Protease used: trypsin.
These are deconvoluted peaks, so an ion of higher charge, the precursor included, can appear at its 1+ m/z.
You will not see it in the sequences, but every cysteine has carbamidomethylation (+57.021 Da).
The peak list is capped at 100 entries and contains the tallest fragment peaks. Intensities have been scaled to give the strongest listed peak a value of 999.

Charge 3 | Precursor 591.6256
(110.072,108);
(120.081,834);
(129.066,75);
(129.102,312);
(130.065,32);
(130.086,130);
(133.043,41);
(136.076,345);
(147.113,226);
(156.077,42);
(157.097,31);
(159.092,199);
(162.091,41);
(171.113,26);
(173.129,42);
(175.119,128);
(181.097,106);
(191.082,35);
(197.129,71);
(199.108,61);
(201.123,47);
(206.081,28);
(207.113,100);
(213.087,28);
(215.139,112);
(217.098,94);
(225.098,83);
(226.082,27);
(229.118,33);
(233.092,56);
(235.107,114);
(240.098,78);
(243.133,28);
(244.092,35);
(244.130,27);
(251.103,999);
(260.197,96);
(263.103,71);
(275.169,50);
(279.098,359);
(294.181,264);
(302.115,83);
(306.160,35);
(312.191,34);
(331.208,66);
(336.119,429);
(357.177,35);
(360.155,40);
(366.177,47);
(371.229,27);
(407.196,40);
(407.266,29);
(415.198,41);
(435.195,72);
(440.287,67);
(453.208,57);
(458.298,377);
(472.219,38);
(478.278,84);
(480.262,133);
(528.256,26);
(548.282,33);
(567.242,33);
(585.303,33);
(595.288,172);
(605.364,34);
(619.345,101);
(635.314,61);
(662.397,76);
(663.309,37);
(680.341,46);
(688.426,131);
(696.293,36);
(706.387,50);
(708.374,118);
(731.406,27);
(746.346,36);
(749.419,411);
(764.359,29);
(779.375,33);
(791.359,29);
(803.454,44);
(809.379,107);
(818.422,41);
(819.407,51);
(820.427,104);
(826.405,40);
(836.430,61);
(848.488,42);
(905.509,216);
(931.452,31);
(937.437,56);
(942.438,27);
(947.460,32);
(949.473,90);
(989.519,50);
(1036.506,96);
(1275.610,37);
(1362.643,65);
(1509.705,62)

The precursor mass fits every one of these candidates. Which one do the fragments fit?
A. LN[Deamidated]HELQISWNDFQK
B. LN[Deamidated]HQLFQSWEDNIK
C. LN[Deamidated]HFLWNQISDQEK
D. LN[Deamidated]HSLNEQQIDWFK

Option D. How many b and y ions match? 4 for A, 4 for B, 3 for C and 12 for D.

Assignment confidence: very strong, 98%
What each peak is:
- 110.072: immonium H
- 120.081: immonium F
- 129.102: y_1-H2O
- 130.086: y_1-NH3
- 147.113: y_1
- 159.092: immonium W
- 201.123: a_2
- 229.118: b_2
- 294.181: y_2
- 357.177: internal LNE
- 366.177: b_3
- 415.198: internal IDW
- 435.195: b_4-H2O
- 453.208: b_4
- 480.262: y_3
- 548.282: b_5-H2O
- 595.288: y_4
- 663.309: b_6-NH3
- 680.341: b_6
- 708.374: y_5
- 764.359: y_12-NH3²⁺
- 809.379: b_7
- 818.422: y_6-H2O
- 819.407: y_6-NH3
- 836.430: y_6
- 937.437: b_8
- 947.460: y_7-NH3